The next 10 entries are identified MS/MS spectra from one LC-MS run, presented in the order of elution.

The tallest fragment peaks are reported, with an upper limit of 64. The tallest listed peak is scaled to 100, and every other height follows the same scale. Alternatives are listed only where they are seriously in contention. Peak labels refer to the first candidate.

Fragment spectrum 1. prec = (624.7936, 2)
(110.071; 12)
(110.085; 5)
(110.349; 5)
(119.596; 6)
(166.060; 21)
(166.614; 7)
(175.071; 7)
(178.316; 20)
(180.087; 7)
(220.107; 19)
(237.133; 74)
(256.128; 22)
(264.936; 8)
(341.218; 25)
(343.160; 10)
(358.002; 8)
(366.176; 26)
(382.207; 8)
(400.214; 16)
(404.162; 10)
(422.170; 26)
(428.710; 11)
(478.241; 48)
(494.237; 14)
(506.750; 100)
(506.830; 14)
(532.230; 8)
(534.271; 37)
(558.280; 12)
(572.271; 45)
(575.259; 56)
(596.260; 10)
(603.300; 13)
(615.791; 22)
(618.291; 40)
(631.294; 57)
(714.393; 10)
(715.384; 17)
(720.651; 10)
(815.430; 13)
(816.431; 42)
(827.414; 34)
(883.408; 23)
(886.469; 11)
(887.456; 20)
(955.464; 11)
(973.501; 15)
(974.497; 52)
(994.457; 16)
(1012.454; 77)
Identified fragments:
110.071,imm(H)
237.133,b2
366.176,b3
382.207,int PVQG
404.162,y4-H2O
422.170,y4
478.241,b9 2+
494.237,b5
506.750,b10 2+
572.271,b11 2+
575.259,y11 2+
603.300,a6
615.791,prec-H2O 2+
618.291,y6
631.294,b6
827.414,b8
883.408,y9
955.464,b9
1012.454,y10
Suggested sequence: VHEGAHPVQGMS 0.99
Error: +0.8 ppm
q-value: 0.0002

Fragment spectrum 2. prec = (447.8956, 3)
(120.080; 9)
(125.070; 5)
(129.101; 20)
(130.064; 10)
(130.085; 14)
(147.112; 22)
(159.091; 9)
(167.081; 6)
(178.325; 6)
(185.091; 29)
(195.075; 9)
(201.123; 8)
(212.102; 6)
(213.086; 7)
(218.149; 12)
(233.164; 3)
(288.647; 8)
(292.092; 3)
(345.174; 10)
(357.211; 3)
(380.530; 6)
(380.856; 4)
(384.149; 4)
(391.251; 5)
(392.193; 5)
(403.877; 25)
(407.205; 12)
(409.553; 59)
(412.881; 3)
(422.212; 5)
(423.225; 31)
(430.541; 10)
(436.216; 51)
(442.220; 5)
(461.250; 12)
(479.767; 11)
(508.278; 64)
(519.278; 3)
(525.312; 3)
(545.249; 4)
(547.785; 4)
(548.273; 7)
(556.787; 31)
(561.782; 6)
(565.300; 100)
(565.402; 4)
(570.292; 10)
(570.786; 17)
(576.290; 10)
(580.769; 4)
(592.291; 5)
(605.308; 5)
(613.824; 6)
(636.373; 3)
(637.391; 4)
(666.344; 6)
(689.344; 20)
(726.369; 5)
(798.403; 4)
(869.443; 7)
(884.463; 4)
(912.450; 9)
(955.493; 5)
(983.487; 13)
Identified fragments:
129.101,y1-H2O
130.085,y1-NH3
147.112,y1
159.091,imm(W)
185.091,a2
195.075,b2-H2O
201.123,y2-NH3
212.102,int PN
213.086,b2
218.149,y2
345.174,y6 2+
384.149,b4
409.553,y11 3+
423.225,y7 2+
442.220,prec-NH3 3+
461.250,y4
479.767,y8 2+
508.278,y9 2+
556.787,y10-NH3 2+
565.300,y10 2+
592.291,y5
605.308,y11-NH3 2+
613.824,y11 2+
689.344,y6
Suggested sequence: DPNGIRPMGWAK 0.99
Error: -0.7 ppm
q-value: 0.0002

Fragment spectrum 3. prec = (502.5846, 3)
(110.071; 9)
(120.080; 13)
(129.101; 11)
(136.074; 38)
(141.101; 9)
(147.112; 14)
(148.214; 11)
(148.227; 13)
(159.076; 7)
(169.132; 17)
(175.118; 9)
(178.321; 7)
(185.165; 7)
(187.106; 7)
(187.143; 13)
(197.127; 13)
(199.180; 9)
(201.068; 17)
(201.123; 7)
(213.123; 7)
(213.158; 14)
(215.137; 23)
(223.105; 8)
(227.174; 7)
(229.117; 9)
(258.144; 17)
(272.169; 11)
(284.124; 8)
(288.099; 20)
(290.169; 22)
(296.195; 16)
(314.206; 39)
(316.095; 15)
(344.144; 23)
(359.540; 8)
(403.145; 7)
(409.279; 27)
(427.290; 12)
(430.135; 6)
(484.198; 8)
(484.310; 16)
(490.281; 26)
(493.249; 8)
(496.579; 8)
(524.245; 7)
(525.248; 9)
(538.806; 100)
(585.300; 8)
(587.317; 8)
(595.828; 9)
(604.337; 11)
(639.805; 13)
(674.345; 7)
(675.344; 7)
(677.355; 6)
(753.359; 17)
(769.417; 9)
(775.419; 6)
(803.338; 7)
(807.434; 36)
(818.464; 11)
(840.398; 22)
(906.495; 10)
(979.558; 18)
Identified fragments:
110.071,imm(H)
129.101,y1-H2O
147.112,y1
201.068,a1
288.099,a2
316.095,b2
359.540,y10 3+
430.135,b3
490.281,y9 2+
496.579,prec-H2O 3+
538.806,y10 2+
585.300,y5
587.317,y11-NH3 2+
595.828,y11 2+
769.417,y7
979.558,y9
Suggested sequence: C(nem)SNPPLAIHSVDK 0.99
Error: -1.6 ppm
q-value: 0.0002

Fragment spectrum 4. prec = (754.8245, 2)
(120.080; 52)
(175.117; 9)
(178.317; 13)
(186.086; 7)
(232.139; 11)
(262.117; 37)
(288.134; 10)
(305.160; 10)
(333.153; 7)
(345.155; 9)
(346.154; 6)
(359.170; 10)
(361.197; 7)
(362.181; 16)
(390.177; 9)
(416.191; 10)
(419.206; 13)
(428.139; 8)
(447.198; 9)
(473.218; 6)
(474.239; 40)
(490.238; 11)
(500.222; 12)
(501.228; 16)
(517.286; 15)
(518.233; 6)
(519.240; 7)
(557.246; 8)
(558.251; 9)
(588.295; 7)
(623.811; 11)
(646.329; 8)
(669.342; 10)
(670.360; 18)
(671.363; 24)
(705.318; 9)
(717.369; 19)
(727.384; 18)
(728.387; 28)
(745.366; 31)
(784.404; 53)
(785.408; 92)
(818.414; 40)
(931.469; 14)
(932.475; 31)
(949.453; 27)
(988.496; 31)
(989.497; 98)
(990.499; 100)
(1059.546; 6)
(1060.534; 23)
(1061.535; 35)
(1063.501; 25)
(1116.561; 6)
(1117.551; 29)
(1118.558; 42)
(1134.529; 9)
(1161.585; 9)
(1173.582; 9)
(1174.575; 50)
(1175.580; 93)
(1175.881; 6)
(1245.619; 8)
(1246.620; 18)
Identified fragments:
175.117,y1
361.197,y2
428.139,b5-H2O
517.286,y4
646.329,y5
717.369,y6
818.414,y7
949.453,y8
1063.501,y9
1134.529,y10
Suggested sequence: SGDDANMTAEGVWR 0.90
Error: -1.1 ppm
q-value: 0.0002
Probable second peptide in the scan: GGFAGGAGFGGPVGGQGR [z=2] - y2 232.139, b3 262.117, b4 333.153, b5 390.177, b6 447.198, y5 474.239, b7 518.233, y7 670.360, y8 727.384, y9 784.404, y10 931.469, y11 988.496

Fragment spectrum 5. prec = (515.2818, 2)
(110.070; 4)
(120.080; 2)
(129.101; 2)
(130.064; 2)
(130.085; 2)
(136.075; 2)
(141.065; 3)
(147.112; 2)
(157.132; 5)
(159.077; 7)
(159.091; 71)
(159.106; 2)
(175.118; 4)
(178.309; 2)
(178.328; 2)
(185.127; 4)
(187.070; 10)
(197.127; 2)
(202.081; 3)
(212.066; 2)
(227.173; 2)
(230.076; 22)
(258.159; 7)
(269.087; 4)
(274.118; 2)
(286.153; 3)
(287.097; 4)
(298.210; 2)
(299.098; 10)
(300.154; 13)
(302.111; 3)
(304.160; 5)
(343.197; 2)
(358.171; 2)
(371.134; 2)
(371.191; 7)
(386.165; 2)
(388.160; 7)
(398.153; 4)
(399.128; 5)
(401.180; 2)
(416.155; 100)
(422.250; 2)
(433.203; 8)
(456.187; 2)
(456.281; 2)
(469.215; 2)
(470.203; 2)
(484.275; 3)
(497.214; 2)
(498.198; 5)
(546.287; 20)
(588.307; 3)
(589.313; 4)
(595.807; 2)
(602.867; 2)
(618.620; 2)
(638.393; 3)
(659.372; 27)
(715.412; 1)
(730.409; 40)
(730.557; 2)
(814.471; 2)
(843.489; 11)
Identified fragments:
159.077,a2
175.118,y1
187.070,b2
286.153,y2-H2O
298.210,int IAL
300.154,b3
304.160,y2
343.197,a4
371.191,b4
422.250,y7 2+
433.203,y3
456.281,a5
484.275,b5
546.287,y4
659.372,y5
730.409,y6
843.489,y7
Suggested sequence: GEIALLEER 0.99
Error: -1.1 ppm
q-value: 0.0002

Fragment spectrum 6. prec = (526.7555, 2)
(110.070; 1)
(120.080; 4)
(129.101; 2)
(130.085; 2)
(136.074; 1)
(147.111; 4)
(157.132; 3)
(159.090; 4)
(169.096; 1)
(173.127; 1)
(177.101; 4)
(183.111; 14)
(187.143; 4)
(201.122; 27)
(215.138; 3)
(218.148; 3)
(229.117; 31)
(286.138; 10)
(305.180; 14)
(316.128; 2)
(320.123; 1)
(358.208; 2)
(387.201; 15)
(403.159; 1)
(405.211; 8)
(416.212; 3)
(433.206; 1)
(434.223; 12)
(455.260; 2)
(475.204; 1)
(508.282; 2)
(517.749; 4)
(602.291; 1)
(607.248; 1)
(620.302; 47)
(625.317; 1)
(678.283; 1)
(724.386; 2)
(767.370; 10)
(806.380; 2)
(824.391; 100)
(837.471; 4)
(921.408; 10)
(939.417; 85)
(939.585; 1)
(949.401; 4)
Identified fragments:
120.080,imm(F)
129.101,y1-H2O
130.085,y1-NH3
147.111,y1
159.090,imm(W)
201.122,a2
218.148,y2
229.117,b2
286.138,b3
305.180,y3
316.128,int WE
320.123,int DGF
403.159,int WES
405.211,a4
416.212,y4-H2O
433.206,b4
434.223,y4
517.749,prec-H2O 2+
602.291,y5-H2O
620.302,y5
767.370,y6
806.380,y7-H2O
824.391,y7
921.408,y8-H2O
939.417,y8
Suggested sequence: LDGFWESAK 0.99
Error: -1.0 ppm
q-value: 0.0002

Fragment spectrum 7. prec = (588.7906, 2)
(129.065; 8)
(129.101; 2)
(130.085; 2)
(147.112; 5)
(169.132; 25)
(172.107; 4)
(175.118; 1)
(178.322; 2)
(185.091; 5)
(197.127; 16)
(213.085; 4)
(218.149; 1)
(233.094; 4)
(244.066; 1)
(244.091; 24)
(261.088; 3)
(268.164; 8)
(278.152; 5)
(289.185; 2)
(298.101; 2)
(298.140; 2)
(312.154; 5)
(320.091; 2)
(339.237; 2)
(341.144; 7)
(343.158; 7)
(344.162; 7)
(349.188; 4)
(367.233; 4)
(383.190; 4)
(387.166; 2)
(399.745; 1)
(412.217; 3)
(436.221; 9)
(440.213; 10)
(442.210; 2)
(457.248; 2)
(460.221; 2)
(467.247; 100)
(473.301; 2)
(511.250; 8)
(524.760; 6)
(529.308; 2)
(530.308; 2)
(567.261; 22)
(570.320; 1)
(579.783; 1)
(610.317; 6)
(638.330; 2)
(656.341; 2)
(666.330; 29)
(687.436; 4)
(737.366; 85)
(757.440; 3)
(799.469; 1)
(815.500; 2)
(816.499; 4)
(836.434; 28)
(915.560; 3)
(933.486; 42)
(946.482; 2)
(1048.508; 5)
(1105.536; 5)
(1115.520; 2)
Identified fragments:
129.065,b2
129.101,y1-H2O
130.085,y1-NH3
147.112,y1
169.132,int PV-CO
185.091,int DP-CO
197.127,int PV
213.085,int DP
244.091,b3
268.164,int PVA
278.152,y2
312.154,int DPV
341.144,b4
349.188,y3
367.233,int PVAV
383.190,int DPVA
412.217,a5
436.221,y4
440.213,b5
467.247,y9 2+
511.250,b6
524.760,y10 2+
567.261,y5
579.783,prec-H2O 2+
610.317,b7
666.330,y6
737.366,y7
836.434,y8
933.486,y9
1048.508,y10
1105.536,y11
Suggested sequence: AGDPVAVMSAMK 0.99
Error: -1.0 ppm
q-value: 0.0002

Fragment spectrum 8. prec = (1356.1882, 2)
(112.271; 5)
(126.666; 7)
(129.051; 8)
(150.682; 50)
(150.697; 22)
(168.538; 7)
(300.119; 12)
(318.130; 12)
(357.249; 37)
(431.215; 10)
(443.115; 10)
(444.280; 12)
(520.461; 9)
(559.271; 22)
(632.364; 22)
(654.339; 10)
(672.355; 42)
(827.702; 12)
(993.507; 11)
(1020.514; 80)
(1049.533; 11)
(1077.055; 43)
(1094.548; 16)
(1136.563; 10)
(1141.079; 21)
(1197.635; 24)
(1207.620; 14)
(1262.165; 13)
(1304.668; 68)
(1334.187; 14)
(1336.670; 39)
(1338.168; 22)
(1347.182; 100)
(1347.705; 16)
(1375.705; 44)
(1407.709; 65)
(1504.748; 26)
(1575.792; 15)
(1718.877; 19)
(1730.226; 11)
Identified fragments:
300.119,b3-H2O
318.130,b3
357.249,y3
431.215,b4
444.280,y4
559.271,b5
632.364,y6
654.339,b6-H2O
672.355,b6
993.507,b9
1020.514,y21 2+
1049.533,y11
1077.055,y22 2+
1094.548,b10
1136.563,y12
1141.079,y23 2+
1197.635,y24 2+
1207.620,b11
1262.165,y25 2+
1304.668,y14
1336.670,b12
1347.182,prec-H2O 2+
1375.705,y15
1407.709,b13
1504.748,b14
1575.792,b15
1718.877,y18
Suggested sequence: TSEIQLPSHTLEAPASSTSAASTSPLK 0.99
Error: -1.6 ppm
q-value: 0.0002

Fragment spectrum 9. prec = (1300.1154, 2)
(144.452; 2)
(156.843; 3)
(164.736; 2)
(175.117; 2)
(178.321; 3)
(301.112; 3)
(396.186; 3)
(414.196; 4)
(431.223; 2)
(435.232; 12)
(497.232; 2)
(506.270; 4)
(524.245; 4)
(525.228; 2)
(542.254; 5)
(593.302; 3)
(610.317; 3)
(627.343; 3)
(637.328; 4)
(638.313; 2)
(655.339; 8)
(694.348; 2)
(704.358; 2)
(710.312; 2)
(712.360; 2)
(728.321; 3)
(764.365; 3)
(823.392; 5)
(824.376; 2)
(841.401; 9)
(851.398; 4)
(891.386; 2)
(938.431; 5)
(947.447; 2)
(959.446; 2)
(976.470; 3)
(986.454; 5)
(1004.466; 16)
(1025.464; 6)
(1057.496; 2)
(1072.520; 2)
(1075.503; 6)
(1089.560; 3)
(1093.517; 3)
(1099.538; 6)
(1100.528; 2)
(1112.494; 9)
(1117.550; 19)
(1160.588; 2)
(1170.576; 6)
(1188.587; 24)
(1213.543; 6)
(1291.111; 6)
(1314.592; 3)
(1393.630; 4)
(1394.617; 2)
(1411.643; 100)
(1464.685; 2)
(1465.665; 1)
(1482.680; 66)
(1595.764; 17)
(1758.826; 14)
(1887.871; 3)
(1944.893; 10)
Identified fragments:
175.117,y1
301.112,int GDQ
396.186,b5-H2O
414.196,b5
435.232,y3
506.270,y4
524.245,b6-H2O
525.228,b6-NH3
542.254,b6
593.302,y5
627.343,a7
637.328,b7-H2O
638.313,b7-NH3
655.339,b7
694.348,b8-H2O
712.360,b8
764.365,y7
823.392,b9-H2O
824.376,b9-NH3
841.401,b9
851.398,y8
938.431,y9
976.470,a10
986.454,b10-H2O
1004.466,b10
1025.464,y10
1089.560,a11
1093.517,y21 2+
1099.538,b11-H2O
1100.528,b11-NH3
1112.494,y11
1117.550,b11
1160.588,a12
1170.576,b12-H2O
1188.587,b12
1213.543,y12
1291.111,prec-H2O 2+
1314.592,y13
1393.630,y14-H2O
1394.617,y14-NH3
1411.643,y14
1465.665,y15-NH3
1482.680,y15
1595.764,y16
1758.826,y17
1887.871,y18
1944.893,y19
Suggested sequence: LGAGDQLGEYIAPTTSSSSGNSAPYR 0.99
Error: -1.4 ppm
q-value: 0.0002

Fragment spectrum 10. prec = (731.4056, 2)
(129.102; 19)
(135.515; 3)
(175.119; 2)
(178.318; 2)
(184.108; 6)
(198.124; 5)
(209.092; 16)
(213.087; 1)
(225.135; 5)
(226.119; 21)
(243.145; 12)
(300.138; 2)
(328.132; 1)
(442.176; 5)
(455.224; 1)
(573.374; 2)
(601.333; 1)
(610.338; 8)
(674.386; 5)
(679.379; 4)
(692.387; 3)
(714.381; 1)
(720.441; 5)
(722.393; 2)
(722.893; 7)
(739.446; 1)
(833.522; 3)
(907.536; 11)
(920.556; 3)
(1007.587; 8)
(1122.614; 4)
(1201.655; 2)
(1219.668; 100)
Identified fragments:
175.119,y1
213.087,int PD
225.135,b2-H2O
226.119,b2-NH3
243.145,b2
455.224,b4
573.374,y5
601.333,y11-H2O 2+
610.338,y11 2+
674.386,y12 2+
720.441,y6
722.893,prec-NH3 2+
833.522,y7
920.556,y8
1007.587,y9
1122.614,y10
1201.655,y11-H2O
1219.668,y11
Suggested sequence: NKPDSSIFATLLR 0.99
Error: -1.4 ppm
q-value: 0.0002

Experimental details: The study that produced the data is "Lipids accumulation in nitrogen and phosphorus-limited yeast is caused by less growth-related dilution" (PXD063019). The study covers Yarrowia lipolytica and Rhodotorula toruloides. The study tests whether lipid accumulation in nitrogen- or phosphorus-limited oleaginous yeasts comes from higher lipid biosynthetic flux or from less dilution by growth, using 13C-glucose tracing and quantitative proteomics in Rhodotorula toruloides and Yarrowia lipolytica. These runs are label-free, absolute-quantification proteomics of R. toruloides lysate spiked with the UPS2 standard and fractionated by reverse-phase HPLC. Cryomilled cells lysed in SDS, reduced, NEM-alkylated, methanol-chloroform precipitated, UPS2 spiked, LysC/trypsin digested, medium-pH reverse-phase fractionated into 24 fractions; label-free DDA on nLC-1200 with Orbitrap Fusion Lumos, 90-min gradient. Digested with trypsin. Precursors were fragmented using HCD.